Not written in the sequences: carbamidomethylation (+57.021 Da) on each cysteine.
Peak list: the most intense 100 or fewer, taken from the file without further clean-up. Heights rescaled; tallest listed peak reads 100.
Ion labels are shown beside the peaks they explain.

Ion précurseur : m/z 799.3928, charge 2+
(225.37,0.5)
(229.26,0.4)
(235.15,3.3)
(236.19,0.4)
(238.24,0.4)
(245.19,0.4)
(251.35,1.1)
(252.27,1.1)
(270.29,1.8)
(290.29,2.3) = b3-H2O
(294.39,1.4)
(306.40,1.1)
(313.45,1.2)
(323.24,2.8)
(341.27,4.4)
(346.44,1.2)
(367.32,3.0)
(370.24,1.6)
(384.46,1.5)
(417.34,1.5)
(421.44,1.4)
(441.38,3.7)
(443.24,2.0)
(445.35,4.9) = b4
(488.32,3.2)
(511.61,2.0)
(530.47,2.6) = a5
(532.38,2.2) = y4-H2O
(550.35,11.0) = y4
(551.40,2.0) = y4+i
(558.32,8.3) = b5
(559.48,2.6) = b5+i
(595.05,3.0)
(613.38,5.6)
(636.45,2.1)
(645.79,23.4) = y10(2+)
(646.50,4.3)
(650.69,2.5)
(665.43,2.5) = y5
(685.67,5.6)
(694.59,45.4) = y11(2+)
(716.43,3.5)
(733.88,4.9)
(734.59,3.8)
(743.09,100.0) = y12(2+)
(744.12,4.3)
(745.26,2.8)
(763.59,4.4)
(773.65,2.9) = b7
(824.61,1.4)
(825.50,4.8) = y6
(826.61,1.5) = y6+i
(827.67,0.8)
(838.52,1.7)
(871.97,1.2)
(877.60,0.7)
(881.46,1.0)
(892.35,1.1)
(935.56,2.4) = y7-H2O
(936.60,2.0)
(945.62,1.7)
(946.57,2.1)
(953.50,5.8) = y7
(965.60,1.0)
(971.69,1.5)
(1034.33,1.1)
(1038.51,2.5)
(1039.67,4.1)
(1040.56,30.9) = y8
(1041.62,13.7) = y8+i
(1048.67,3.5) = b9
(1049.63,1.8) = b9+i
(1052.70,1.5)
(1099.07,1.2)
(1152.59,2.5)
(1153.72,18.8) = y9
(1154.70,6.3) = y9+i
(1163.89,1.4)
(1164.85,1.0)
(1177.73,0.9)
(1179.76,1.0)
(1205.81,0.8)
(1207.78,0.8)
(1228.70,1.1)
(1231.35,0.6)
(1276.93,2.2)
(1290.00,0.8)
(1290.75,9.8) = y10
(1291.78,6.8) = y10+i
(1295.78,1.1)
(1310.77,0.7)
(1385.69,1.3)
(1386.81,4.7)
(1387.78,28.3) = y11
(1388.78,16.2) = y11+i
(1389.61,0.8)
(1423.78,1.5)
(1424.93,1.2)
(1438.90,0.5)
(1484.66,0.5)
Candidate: LPPHISQCDEVFR, 0.99
Modified residues: only the fixed ones | Theoretical neutral mass: 1596.7719 Da | Mass error: -0.5 ppm | From protein: SH3 and PX domain-containing protein 2A (SH3PXD2A, Q5TCZ1) | Position in protein: 107-119 | Protein's organism: Homo sapiens | Stretches of unproven order: E10-R13

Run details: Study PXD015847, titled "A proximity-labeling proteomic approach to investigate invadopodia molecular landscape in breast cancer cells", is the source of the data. The sample was taken from Homo sapiens. BioID proximity biotinylation was used to map the in-cell neighbours of the invadopodia protein Tks5 in MDA-MB-231 breast cancer cells seeded on gelatin. Biotinylated proteins captured from cells expressing full-length Tks5-BirA*, PX-domain-deleted Tks5-BirA* (short form, not localized to invadopodia) or BirA* alone were compared by label-free quantification, with biological duplicates each injected three times. Proteins were proteolysed with trypsin. MS/MS acquired on LTQ Orbitrap Velos. Low-resolution MS/MS; allow 0.5 m/z on fragment masses.